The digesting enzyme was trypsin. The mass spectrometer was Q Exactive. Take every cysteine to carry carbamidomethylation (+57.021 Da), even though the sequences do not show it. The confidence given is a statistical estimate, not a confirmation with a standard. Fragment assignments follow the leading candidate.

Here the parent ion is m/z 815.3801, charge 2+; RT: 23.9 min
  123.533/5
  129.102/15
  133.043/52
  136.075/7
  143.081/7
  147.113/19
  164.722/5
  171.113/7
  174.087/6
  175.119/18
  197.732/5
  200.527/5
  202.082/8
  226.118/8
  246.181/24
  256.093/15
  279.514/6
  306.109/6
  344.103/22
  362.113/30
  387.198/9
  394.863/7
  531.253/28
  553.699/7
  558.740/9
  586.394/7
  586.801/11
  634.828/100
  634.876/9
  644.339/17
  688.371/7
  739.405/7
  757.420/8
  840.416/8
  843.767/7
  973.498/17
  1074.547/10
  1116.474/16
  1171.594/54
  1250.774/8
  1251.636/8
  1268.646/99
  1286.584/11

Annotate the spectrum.
y1 +R = 175.12, y3 +PD = 387.20, y5 +GS = 531.25, y6 +L = 644.34, y7 +L = 757.42, y9 +SE = 973.50, y10 +T = 1074.55, y11 +P = 1171.59, y12 +P = 1268.65, y12++ = 634.83, b2 +NS = 202.08, b3 +C = 362.11, y7-H2O = 739.41, b3-H2O = 344.10, a2 = 174.09, int LG = 171.11, immonium C(cam) = 133.04

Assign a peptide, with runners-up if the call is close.
NSCPPTSELLGSPDR - 99%

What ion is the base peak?
The peak at m/z 634.828 comes from y12++, that is, the last 12 residues (PPTSELLGSPDR), charge 2+.